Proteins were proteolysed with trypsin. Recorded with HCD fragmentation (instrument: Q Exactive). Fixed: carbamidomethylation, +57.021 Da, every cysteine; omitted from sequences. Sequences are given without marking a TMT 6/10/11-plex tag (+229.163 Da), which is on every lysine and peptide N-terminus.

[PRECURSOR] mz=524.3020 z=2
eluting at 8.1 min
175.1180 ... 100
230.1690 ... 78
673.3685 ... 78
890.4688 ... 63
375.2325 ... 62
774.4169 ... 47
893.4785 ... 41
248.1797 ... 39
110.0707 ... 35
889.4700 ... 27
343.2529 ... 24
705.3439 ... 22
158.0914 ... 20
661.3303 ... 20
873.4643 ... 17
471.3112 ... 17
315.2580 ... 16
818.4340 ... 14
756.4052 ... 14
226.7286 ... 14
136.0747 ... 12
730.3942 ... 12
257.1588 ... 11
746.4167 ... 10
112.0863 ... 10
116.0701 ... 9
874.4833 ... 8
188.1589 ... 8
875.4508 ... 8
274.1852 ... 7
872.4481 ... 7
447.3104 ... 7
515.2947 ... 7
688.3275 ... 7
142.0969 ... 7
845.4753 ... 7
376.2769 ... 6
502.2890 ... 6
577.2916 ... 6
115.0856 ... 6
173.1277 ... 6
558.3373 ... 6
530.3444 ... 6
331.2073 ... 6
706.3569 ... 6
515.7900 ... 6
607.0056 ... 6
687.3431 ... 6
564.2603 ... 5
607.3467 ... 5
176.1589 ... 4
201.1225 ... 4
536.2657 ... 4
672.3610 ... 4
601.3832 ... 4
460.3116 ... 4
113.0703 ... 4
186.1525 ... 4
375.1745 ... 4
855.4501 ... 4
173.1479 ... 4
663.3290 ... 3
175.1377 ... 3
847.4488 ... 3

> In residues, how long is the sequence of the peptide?
Its length is 7 residues.

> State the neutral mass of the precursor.
First m/z − 1.00728, then × 2: 1046.589 Da.

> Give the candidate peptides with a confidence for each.
IQSDTVR, almost certain, 99%

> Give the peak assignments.
112.0863 (R-NH3 immonium), 158.0914 (y1-NH3), 173.1277 (int(TV-CO)), 175.1180 (y1), 201.1225 (int(TV)), 230.1690 (whole tag), 257.1588 (y2-NH3), 274.1852 (y2), 315.2580 (a1), 343.2529 (b1), 375.2325 (y3), 471.3112 (b2), 515.2947 (precursor-H2O++), 515.7900 (precursor-NH3++), 530.3444 (a3), 558.3373 (b3), 577.2916 (y5), 673.3685 (b4), 687.3431 (y6-H2O), 688.3275 (y6-NH3), 705.3439 (y6), 706.3569 (y6 isotope), 746.4167 (a5), 756.4052 (b5-H2O), 774.4169 (b5)